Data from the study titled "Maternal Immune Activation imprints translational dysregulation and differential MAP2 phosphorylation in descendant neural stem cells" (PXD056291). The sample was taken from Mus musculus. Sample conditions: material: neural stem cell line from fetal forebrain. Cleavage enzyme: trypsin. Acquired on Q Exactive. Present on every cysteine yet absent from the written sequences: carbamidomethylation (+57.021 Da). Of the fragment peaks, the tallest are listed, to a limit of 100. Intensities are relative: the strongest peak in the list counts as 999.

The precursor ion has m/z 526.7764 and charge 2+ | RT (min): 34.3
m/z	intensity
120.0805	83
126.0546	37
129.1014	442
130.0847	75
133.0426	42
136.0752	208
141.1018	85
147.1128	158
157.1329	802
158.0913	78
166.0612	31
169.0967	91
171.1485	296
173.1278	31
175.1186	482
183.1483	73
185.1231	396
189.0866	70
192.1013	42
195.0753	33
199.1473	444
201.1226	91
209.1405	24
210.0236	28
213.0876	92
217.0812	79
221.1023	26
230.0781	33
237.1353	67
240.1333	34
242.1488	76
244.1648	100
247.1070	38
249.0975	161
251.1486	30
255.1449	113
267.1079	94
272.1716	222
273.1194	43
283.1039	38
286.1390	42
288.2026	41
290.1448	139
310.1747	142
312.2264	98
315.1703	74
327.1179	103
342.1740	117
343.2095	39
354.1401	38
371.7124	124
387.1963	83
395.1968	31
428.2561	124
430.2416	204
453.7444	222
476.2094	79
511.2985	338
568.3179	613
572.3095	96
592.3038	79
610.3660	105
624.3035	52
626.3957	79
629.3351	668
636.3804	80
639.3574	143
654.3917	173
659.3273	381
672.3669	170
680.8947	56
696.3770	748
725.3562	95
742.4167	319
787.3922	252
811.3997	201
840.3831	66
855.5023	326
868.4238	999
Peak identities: 175.1186 = y1 +R, 272.1716 = y2 +P, 343.2095 = y3 +A, 511.2985 = y5 +PA, 568.3179 = y6 +G, 639.3574 = y7 +A, 696.3770 = y8 +G, 811.3997 = y9 +D, 868.4238 = y10 +G, 242.1488 = b3 +ALG, 158.0913 = y1-NH3, 255.1449 = y2-NH3, 157.1329 = a2, 230.0781 = GDG internal, 240.1333 = PAA internal, 286.1390 = LGD internal
Peptide matches:
- ALGDGAGPAAPR - 0.99
Mods: none
Chemical formula: C44H73N15O15
Precursor mass error: -2.7 ppm
Matched intensity: 38%
Species: Mus musculus
Stretches of unproven order: A1-L2, P8-A9
Further peaks fit a co-eluting peptide: VVLIGGKPDR/2 at m/z 527.32, with 290.1448 = y2, 312.2264 = b3, 387.1963 = y3, 572.3095 = y5, 629.3351 = y6, 742.4167 = y7, 855.5023 = y8